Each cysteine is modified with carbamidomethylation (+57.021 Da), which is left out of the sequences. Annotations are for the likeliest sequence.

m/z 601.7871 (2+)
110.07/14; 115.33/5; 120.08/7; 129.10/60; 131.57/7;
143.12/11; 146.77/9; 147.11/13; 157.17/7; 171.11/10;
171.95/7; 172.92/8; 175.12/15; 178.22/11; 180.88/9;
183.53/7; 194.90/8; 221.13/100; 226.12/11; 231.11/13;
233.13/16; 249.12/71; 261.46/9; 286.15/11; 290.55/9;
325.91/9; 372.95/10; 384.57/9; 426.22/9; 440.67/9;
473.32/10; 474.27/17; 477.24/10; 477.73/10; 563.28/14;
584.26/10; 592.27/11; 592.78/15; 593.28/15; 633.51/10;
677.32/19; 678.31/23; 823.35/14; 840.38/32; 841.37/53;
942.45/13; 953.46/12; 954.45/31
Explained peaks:
y1 +R: 175.12
y3 +HN: 426.22
y4 +H: 563.28
y5 +N[+0.9840]: 678.31
y6 +Y: 841.37
y7 +I: 954.45
y7++: 477.73
b2 +TF: 249.12
b2-H2O: 231.11
a2: 221.13
parent-H2O++: 592.78
imm. H: 110.07
imm. F: 120.08
parent-H2O++ M+1: 593.28
Possible peptides:
1) TFIYN[+0.9840]HHNR | high, 90%
Chemical formula: C54H75N17O15 | Calculated mass: 1201.5629 Da | Share of listed intensity explained: 48% | Backbone bonds with an ion: 6 of 8 | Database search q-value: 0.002 | From protein: Glutamate--tRNA ligase (gltX, A5FL73) | Residues: 128-136 | Taxon: Flavobacterium johnsoniae | Precursor neutral mass: 1201.560 Da | Residues the ladder does not order: T1-F2, H7-N8

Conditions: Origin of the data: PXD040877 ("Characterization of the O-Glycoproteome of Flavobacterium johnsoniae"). The sample was sourced from Flavobacterium johnsoniae UW101. Recorded for this sample: strain: UW101; material: soluble fraction; extract: SDS-PAGE gel bands, trypsin digest. Protein cleavage by trypsin. Instrument | Orbitrap Fusion Lumos.